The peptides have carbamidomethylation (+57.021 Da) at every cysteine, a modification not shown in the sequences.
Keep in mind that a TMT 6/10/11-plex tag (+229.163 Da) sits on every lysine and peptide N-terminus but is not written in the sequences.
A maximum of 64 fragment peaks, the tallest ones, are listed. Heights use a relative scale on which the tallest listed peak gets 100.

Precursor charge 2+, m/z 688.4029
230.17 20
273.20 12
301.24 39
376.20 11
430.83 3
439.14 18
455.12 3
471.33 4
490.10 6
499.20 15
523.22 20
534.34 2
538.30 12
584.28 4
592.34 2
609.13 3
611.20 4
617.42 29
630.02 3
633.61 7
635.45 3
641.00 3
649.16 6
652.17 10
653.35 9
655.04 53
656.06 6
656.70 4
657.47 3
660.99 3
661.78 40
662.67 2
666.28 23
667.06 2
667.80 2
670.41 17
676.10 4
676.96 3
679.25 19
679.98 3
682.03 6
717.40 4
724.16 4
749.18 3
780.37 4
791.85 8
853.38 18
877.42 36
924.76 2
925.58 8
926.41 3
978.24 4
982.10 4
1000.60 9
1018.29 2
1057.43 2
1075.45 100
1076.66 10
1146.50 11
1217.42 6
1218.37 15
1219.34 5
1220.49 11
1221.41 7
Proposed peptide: APTPQEFK (prob. 0.99)
Molecular formula: C58[13C]8H104N12[15N]2O17
Precursor mass error: -0.0 ppm
Intensity explained: 46%
Backbone bonds with an ion: 6 of 7
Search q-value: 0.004
Source protein: Neural cell adhesion molecule 1 (Ncam1, P13595)
Position in protein: 123-130
Species: Mus musculus
Observed mass: 1374.791 Da
Order not shown by the fragments: P2-T3
What each peak is:
230.17 20 n/a
273.20 12 a1
301.24 39 b1
376.20 11 y1
430.83 3 n/a
439.14 18 y5 2+
455.12 3 n/a
471.33 4 a3
490.10 6 n/a
499.20 15 b3
523.22 20 y2
534.34 2 n/a
538.30 12 y7 2+
584.28 4 n/a
592.34 2 n/a
609.13 3 n/a
611.20 4 n/a
617.42 29 n/a
630.02 3 n/a
633.61 7 n/a
635.45 3 n/a
641.00 3 n/a
649.16 6 n/a
652.17 10 y3
653.35 9 n/a
655.04 53 n/a
656.06 6 n/a
656.70 4 n/a
657.47 3 n/a
660.99 3 n/a
661.78 40 n/a
662.67 2 n/a
666.28 23 n/a
667.06 2 n/a
667.80 2 n/a
670.41 17 n/a
676.10 4 n/a
676.96 3 n/a
679.25 19 parent-H2O 2+
679.98 3 n/a
682.03 6 n/a
717.40 4 n/a
724.16 4 n/a
749.18 3 n/a
780.37 4 y4
791.85 8 n/a
853.38 18 b6
877.42 36 y5
924.76 2 n/a
925.58 8 n/a
926.41 3 n/a
978.24 4 n/a
982.10 4 n/a
1000.60 9 b7
1018.29 2 n/a
1057.43 2 y7-H2O
1075.45 100 y7
1076.66 10 n/a
1146.50 11 n/a
1217.42 6 n/a
1218.37 15 n/a
1219.34 5 n/a
1220.49 11 n/a
1221.41 7 n/a

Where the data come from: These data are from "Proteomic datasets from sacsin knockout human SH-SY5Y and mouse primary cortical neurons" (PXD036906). Sample source (organism): Mus musculus. The study asks how loss of sacsin, the protein mutated in the inherited cerebellar ataxia ARSACS, causes cellular deficits. Sacsin knockout and wild type human SH-SY5Y cells and mouse primary cortical neurons were profiled by proteome, phosphoproteome, kinome and surfaceome analyses. The single run here is a TMT-multiplexed primary neuron proteome search result that combines both genotypes. The protease used was trypsin. These are CID spectra. Expect fragment mass errors of up to 0.5 m/z.